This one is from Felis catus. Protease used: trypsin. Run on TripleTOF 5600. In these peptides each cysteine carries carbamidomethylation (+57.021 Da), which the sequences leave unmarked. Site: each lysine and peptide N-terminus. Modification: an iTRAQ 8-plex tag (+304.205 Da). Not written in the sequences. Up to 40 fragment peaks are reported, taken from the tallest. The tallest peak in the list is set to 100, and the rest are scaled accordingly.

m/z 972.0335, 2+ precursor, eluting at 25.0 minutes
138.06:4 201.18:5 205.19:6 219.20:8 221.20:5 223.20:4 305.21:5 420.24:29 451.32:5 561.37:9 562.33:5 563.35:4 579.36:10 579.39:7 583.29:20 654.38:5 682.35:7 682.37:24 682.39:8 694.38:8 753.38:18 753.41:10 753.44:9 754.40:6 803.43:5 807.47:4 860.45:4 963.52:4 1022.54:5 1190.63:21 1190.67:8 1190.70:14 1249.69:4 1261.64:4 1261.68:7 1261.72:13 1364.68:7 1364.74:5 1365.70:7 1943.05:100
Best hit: DYVAPTANLDQK
How sure: 99%
Alternative assignments: none found
Mods: only the fixed ones; Elemental formula: C72[13C]14H139N21[15N]2O27; Calculated mass: 1942.0621 Da; Error: -5.0 ppm; Protein's organism: Felis catus; Precursor neutral mass: 1942.052 Da; Stretches of unproven order: P5-A7
Assignments: y1 451.32, y4 807.47, y8 1190.67, y9 1261.72, b1 420.24, b2 583.29, b3 682.37, b4 753.41, b7 1022.54, b9 1249.69, b10 1364.68, y2-H2O 561.37, a3 654.38, p-NH3(2+) 963.52, tag ion 305.21